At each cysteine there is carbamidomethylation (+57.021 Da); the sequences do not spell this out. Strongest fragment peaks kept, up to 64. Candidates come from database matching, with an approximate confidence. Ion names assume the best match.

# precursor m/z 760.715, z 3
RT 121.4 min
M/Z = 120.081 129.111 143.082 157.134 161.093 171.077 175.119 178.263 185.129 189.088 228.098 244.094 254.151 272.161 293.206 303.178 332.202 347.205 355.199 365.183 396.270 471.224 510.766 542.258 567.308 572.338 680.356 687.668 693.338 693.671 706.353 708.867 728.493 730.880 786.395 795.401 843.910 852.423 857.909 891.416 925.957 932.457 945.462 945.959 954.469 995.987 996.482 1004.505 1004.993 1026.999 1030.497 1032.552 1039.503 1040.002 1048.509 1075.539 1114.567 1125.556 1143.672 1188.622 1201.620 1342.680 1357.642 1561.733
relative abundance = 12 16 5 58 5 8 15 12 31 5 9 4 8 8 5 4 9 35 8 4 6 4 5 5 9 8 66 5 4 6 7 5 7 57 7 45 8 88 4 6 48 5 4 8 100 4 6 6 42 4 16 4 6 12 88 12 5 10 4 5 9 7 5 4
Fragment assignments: 175.12 is y1 +R, 347.21 is y3 +TA, 706.35 is y6 +PFD, 510.77 is y9++ +ASR, 567.31 is y10++ +L, 680.36 is y12++ +PE, 730.88 is y13++ +T, 795.40 is y14++ +E, 852.42 is y15++ +N, 925.96 is y16++ +F, 954.47 is y17++ +G, 1004.99 is y18++ +T, 1048.51 is y19++ +S, 185.13 is b2 +AL, 272.16 is b3 +S, 932.46 is y8-NH3, 1342.68 is y12-NH3, 786.40 is y14-H2O++, 843.91 is y15-NH3++, 945.46 is y17-H2O++, 945.96 is y17-NH3++, 995.99 is y18-H2O++, 996.48 is y18-NH3++, 1039.50 is y19-H2O++, 1040.00 is y19-NH3++, 254.15 is b3-H2O, 355.20 is b4-H2O, 157.13 is a2, 161.09 is internal ST-CO, 171.08 is internal ST-H2O, 189.09 is internal ST, 244.09 is internal NE, 120.08 is imm(F)
First choice: ALSTGFNETPELASRPFDTAR
Match probability: 0.99
Modified residues: none
Molecular formula: C99H154N28O34
Explained intensity: 80%
Backbone bonds with an ion: 13 of 20
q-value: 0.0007
Organism: Rhizobium etli
Residues whose order the peaks leave open: A1-L2, P10-E11, A13-R15, P16-D18, T19-A20

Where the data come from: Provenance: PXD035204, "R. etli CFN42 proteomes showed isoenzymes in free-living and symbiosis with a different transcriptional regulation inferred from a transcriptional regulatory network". Sample source (organism): Rhizobium etli CFN 42. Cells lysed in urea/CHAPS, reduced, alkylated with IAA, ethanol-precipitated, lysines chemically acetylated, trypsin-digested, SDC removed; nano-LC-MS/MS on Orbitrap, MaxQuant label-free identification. Sample details: strain: CFN42; material: free-living cells; setting: free-living culture; time: 6 h growth; medium: minimal medium with ammonium chloride and succinate. Digestion was done with trypsin. Spectra were acquired by HCD fragmentation; the instrument was LTQ.